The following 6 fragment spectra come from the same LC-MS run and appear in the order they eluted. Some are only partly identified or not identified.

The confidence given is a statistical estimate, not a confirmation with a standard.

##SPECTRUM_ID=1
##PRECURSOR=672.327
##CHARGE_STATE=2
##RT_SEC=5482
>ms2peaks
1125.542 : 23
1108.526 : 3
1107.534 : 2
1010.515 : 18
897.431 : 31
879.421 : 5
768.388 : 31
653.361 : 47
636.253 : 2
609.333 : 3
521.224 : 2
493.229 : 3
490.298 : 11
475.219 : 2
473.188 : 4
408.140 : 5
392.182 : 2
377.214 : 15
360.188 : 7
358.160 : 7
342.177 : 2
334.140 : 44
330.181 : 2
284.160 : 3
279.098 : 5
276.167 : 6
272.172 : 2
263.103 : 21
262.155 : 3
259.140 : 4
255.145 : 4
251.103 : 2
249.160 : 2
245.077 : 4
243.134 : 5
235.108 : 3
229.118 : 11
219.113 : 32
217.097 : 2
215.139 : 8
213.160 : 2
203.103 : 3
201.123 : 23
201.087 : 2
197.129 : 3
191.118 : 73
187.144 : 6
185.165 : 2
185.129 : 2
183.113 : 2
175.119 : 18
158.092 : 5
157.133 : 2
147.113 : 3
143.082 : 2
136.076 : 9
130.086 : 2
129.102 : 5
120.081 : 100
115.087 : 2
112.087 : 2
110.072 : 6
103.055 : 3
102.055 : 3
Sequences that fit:
- AFDLEDYITTR 99%
Interpreted peaks: y1 (175.119) | y2 (276.167) | y3 (377.214) | y4 (490.298) | y5 (653.361) | y6 (768.388) | y7 (897.431) | y8 (1010.515) | y9 (1125.542) | b2 (219.113) | b3 (334.140) | y1-NH3 (158.092) | y2-NH3 (259.140) | y3-NH3 (360.188) | y7-H2O (879.421) | y9-H2O (1107.534) | a2 (191.118) | int(IT-CO) (187.144) | int(IT-H2O) (197.129) | int(DL-CO) (201.123) | int(TT) (203.103) | int(IT) (215.139) | int(DL) (229.118) | int(FD-CO) (235.108) | int(LE) (243.134) | int(ED) (245.077) | int(DY-CO) (251.103) | int(FD) (263.103) | int(DY) (279.098) | int(DLE) (358.160) | int(DYI) (392.182) | int(EDY) (408.140) | int(DLED) (473.188) | int(DYIT) (493.229) | int(LEDY) (521.224) | Imm-E (102.055) | Imm-R-NH3 (112.087) | Imm-F (120.081) | Imm-Y (136.076)

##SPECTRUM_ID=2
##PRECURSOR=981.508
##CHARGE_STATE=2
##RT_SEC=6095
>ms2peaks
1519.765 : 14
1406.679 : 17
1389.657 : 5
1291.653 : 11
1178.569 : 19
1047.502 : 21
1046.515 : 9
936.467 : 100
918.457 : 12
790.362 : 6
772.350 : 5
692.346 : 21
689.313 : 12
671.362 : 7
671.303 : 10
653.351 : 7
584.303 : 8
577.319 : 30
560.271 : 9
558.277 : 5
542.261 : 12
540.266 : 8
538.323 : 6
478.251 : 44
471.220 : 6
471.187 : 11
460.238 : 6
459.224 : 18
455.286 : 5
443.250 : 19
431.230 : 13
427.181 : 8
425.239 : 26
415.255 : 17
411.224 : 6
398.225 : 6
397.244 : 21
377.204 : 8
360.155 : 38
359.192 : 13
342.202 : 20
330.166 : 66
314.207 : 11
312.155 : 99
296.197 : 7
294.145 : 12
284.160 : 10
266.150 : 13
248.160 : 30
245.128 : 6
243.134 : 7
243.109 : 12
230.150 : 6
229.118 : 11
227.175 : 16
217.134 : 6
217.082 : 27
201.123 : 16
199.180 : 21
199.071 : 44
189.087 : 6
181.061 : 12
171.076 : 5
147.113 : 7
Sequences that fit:
- ESLILDLNQPFDVTETK 99%
Interpreted peaks: y1 (147.113) | y2 (248.160) | y3 (377.204) | y4 (478.251) | y5 (577.319) | y6 (692.346) | y8 (936.467) | y10 (1178.569) | y11 (1291.653) | y12 (1406.679) | y13 (1519.765) | b2 (217.082) | b3 (330.166) | b4 (443.250) | b6 (671.362) | y2-H2O (230.150) | y3-H2O (359.192) | y4-H2O (460.238) | y8-H2O (918.457) | y9-H2O (1046.515) | y9-NH3 (1047.502) | y12-NH3 (1389.657) | b2-H2O (199.071) | b3-H2O (312.155) | b4-H2O (425.239) | b5-H2O (538.323) | b6-H2O (653.351) | a2 (189.087) | a4 (415.255) | int(LI-CO) (199.180) | int(SL) (201.123) | int(PF-CO) (217.134) | int(LI) (227.175) | int(LD) (229.118) | int(NQ) (243.109) | int(PF) (245.128) | int(SLI-H2O) (296.197) | int(SLI) (314.207) | int(ILD) (342.202) | int(PFD) (360.155) | int(LILD) (455.286) | int(PFDV) (459.224) | int(DLNQ) (471.220) | int(PFDVT) (560.271) | int(PFDVTE) (689.313)

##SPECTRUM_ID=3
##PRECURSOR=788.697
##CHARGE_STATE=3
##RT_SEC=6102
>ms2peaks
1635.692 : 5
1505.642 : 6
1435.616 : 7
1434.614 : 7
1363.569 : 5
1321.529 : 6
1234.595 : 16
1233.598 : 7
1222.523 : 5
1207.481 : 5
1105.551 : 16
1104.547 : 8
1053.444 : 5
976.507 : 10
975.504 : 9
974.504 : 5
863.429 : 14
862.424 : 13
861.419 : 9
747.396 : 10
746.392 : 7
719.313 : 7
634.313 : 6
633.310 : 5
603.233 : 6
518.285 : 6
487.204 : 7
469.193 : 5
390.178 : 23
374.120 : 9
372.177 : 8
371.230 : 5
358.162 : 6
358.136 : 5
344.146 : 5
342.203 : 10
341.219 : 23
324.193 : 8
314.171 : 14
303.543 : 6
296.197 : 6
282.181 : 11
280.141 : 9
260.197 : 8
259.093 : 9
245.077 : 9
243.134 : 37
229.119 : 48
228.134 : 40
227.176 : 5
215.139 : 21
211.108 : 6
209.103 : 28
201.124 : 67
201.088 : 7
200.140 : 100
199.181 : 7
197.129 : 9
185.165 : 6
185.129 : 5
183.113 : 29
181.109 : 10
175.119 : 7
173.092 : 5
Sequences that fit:
- NLLEALNDQMNHEYFAAHAY 60%
Interpreted peaks: y3 (390.178) | y10 (1222.523) | b2 (228.134) | b3 (341.219) | b2-NH3 (211.108) | b3-NH3 (324.193) | b13-NH3 (1505.642) | a2 (200.140) | int(AAH) (280.141) | int(LEA) (314.171) | int(NDQ) (358.136)

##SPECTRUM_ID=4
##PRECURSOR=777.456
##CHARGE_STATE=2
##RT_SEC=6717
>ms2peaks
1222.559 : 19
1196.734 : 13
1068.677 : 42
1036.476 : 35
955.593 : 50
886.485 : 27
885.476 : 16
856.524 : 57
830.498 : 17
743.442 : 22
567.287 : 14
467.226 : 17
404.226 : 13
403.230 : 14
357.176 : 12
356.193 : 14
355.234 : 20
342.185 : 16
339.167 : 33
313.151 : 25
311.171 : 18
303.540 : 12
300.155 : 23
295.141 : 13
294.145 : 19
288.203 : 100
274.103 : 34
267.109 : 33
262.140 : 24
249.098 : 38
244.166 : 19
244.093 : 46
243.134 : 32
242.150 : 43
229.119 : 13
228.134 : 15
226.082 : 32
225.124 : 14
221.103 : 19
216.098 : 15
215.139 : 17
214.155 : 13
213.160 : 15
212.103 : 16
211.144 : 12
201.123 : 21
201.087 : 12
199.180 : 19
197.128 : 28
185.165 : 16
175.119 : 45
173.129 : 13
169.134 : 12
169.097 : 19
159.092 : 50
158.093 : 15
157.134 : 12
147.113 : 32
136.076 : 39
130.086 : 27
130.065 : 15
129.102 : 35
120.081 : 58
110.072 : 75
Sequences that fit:
- ENLQLVIQLVDLR isolated at M+1 99%
Interpreted peaks: y1 (175.119) | y2 (288.203) | y3 (403.230) | y6 (743.442) | y7 (856.524) | y8 (955.593) | y9 (1068.677) | y10 (1196.734) | b2 (244.093) | b3 (357.176) | y1-NH3 (158.093) | b2-H2O (226.082) | b3-H2O (339.167) | b4-H2O (467.226) | a2 (216.098) | int(LQL) (355.234) | int(NLQ) (356.193)

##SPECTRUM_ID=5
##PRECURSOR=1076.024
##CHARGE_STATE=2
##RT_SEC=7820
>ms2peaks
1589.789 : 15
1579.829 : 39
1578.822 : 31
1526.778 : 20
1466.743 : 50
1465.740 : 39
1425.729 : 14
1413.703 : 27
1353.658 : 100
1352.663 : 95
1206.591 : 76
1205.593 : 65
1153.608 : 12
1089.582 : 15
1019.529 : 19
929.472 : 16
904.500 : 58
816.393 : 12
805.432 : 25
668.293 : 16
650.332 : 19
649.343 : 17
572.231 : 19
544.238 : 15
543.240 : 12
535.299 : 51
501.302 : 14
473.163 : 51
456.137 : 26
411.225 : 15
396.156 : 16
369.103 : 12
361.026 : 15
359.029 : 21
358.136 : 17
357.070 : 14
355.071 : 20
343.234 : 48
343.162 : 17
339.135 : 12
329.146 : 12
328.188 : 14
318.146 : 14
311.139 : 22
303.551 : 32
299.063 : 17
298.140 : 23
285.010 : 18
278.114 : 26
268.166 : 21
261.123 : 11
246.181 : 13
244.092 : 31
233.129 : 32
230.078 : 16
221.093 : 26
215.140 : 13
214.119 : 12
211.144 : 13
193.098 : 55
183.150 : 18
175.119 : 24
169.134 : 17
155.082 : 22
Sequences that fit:
- NDQDVLIFGEDVGVNGGVFR isolated at M+1 45%
Interpreted peaks: y1 (175.119) | y5 (535.299) | y6 (649.343) | y8 (805.432) | y9 (904.500) | y10 (1019.529) | y12 (1205.593) | y13 (1352.663) | y14 (1465.740) | y15 (1578.822) | b2 (230.078) | b3 (358.136) | b4 (473.163) | b5 (572.231) | b4-NH3 (456.137) | b6-NH3 (668.293) | a5 (544.238) | int(GGV) (214.119) | int(DVL) (328.188) | int(QDV) (343.162) | y12 13C (1206.591) | y13 13C (1353.658) | y14 13C (1466.743) | y15 13C (1579.829)

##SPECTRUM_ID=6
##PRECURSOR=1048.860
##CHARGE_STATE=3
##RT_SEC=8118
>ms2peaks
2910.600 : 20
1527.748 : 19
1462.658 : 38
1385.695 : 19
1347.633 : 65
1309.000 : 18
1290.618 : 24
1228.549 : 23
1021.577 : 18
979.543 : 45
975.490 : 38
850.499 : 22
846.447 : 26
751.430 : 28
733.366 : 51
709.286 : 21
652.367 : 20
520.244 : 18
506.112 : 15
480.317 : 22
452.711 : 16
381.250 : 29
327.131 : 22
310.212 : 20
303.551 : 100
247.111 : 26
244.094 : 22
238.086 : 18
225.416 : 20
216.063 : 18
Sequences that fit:
- PIVAVGDVVEYNEILADGPSMELGEMALGR 90%
Interpreted peaks: y7 (733.366) | y8 (846.447) | y9 (975.490) | y12 (1290.618) | y13 (1347.633) | y14 (1462.658) | b3 (310.212) | b4 (381.250) | b5 (480.317) | b7 (652.367) | b8 (751.430) | b9 (850.499) | b10 (979.543) | b13 (1385.695) | int(NE) (244.094)

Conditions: The sample comes from Staphylococcus aureus. Recorded for this sample: strain: SA191REV (sequence type 239); material: cells; medium: LB. Enzyme used for proteolysis: trypsin. Tandem mass spectra were obtained on Q Exactive HF.